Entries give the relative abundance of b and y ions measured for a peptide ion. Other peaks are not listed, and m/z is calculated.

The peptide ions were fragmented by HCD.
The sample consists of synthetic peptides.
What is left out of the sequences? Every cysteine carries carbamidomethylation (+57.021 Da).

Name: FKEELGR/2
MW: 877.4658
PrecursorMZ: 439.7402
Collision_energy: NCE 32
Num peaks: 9
175.119 32 y1
232.140 8 y2
276.171 14 b2
345.224 11 y3
366.206 38 y6++
405.213 7 b3
474.267 21 y4
603.310 100 y5
731.405 8 y6

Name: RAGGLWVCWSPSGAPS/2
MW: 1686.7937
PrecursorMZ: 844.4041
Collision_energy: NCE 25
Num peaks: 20
203.103 100 y2
274.140 4 y3
331.161 2 y4
455.272 2 b5
515.246 21 y6
587.285 4 b10++
602.278 9 y7
641.352 5 b6
679.327 2 b12++
707.838 6 b13++
740.420 18 b7
743.356 24 b14++
788.357 5 y8
900.451 6 b8
948.388 5 y9
1086.530 14 b9
1173.562 27 b10
1357.647 2 b12
1414.668 2 b13
1485.706 49 b14

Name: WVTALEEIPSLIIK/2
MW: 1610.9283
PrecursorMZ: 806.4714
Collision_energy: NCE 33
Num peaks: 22
147.113 16 y1
260.197 17 y2
286.155 33 b2
373.281 12 y3
387.203 19 b3
458.240 7 b4
486.365 5 y4
571.324 5 b5
573.397 4 y5
670.450 100 y6
700.366 3 b6
713.432 1 y13++
783.534 19 y7
829.409 3 b7
912.576 18 y8
942.493 2 b8
1041.619 33 y9
1154.703 19 y10
1225.740 11 y11
1239.662 1 b11
1326.788 28 y12
1425.856 3 y13

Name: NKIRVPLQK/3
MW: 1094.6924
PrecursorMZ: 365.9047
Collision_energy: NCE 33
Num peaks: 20
147.113 100 y1
243.158 12 y4++
256.669 40 b4++
275.171 34 y2
306.203 35 b5++
354.729 14 b6++
356.229 7 b3
370.742 16 y6++
388.255 22 y3
411.271 18 b7++
427.285 80 y7++
485.308 54 y4
491.332 52 y8++
512.330 25 b4
584.377 13 y5
611.399 28 b5
708.452 34 b6
740.478 32 y6
821.536 24 b7
853.562 12 y7

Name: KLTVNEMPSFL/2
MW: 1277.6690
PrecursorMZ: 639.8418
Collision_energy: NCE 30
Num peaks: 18
132.102 31 y1
242.186 6 b2
279.170 80 y2
343.198 4 b6++
343.234 3 b3
366.202 6 y3
408.718 3 b7++
442.302 10 b4
457.244 4 b8++
463.255 84 y4
500.760 4 b9++
556.345 3 b5
594.296 9 y5
685.388 35 b6
816.428 100 b7
913.481 3 b8
1000.513 67 b9
1147.582 24 b10